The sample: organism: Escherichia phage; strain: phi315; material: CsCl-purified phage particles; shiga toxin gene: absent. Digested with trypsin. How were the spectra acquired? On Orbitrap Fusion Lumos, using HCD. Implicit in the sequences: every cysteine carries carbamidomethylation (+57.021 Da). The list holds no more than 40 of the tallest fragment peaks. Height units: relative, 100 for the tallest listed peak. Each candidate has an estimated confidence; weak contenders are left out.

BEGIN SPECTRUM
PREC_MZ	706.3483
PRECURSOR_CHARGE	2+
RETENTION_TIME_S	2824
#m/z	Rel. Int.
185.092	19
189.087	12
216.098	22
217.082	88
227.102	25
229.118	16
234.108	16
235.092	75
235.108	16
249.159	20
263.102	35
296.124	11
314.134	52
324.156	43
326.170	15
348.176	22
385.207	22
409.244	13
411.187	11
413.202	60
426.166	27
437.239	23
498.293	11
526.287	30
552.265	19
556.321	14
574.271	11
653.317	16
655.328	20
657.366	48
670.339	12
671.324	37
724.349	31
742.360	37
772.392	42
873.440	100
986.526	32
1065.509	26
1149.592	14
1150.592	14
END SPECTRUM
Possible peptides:
#1 FDYLTDTGNLPR (99%)
Chemical formula: C63H94N16O21; Error: +2.9 ppm; Share of listed intensity explained: 30%; Cleavages seen: 6 of 11; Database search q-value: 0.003; Measured neutral mass: 1410.682 Da
Fragment ions:
- y8, 873.440
- y6, 657.366
- y7, 772.392
- b2, 263.102
- y9, 986.526
- b3, 426.166
- a2, 235.108
- y10 iso1, 1150.592
- y10, 1149.592
- y5, 556.321